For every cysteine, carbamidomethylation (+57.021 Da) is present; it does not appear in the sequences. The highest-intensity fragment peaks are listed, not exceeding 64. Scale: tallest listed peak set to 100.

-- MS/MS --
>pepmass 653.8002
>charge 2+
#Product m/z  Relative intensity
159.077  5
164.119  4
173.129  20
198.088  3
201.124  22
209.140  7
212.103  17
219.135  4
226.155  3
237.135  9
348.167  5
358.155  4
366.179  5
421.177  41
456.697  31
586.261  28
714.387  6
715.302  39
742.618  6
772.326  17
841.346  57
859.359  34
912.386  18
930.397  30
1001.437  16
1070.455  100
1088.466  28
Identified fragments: 219.135: y2; 1070.455: y11; 237.135: b2; 366.179: b3; 586.261: b5; 715.302: b6; 358.155: b6^2; 772.326: b7; 859.359: b8; 930.397: b9; 1001.437: b10; 1088.466: b11; 201.124: y2-H2O; 348.167: b3-H2O; 841.346: b8-H2O; 421.177: b8-H2O^2; 912.386: b9-H2O; 456.697: b9-H2O^2; 209.140: a2; 159.077: internal SA
Top candidate: HVEGYEGSAASIS
Conf.: 99%
Mods: none
Formula: C55H83N15O22
Calculated mass: 1305.5837 Da
Precursor mass error: +1.6 ppm
Intensity explained: 89%
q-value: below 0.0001
Protein: Disintegrin and metalloproteinase domain-containing protein 8 (Adam8, Q05910)
Position in protein: 108-120
Stretches of unproven order: H1-V2, G4-Y5, I12-S13

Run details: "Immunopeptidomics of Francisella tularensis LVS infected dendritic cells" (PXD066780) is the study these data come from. Enzyme: none (no digestion step). The instrument in this experiment was Q Exactive.